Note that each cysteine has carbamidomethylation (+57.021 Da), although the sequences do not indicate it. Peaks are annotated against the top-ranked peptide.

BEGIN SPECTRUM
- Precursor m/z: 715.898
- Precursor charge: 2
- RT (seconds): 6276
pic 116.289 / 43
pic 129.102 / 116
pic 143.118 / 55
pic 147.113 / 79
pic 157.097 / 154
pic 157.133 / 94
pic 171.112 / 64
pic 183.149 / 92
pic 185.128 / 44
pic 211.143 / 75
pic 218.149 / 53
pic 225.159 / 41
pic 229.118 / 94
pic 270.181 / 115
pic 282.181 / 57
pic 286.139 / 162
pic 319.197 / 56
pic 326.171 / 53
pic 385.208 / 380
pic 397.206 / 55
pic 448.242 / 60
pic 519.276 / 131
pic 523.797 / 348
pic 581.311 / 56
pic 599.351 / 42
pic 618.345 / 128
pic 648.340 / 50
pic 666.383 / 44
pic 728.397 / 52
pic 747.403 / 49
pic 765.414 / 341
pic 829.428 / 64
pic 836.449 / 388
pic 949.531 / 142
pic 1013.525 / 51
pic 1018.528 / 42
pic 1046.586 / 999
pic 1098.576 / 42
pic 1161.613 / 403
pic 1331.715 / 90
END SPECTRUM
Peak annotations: y1 +K = 147.113; y2 +A = 218.149; y3 +T = 319.197; y4 +E = 448.242; y5 +A = 519.276; y6 +V = 618.345; y7 +F = 765.414; y8 +A = 836.449; y9 +L = 949.531; y10 +P = 1046.586; y10(2+) = 523.797; y11 +D = 1161.613; y11(2+) = 581.311; y13 +GI = 1331.715; b2 +VG = 157.097; b3 +I = 270.181; b4 +D = 385.208; b7 +PLA = 666.383; y7-H2O = 747.403; a2 = 129.102; internal-GI-CO = 143.118; internal-LA-CO = 157.133; internal-GI = 171.112; internal-PL-CO = 183.149; internal-LA = 185.128; internal-PL = 211.143; internal-ID = 229.118; internal-PLA = 282.181; internal-GID = 286.139; internal-IDP = 326.171; internal-DPLA = 397.206; internal-PLAFVA = 599.351
Peptide call: VGIDPLAFVAETAK
Confidence in the match: 99%
Competing matches: none found
Formula: C66H107N15O20
Explained intensity: 93%
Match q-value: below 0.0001
Taxon: Bacteroides intestinalis
Precursor neutral mass: 1429.781 Da

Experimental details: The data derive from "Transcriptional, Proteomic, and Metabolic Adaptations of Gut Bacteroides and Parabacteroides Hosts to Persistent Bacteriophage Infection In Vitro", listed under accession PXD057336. Protease for the digest: trypsin. The measurements used Orbitrap Exploris 480 as the mass spectrometer and HCD for fragmentation.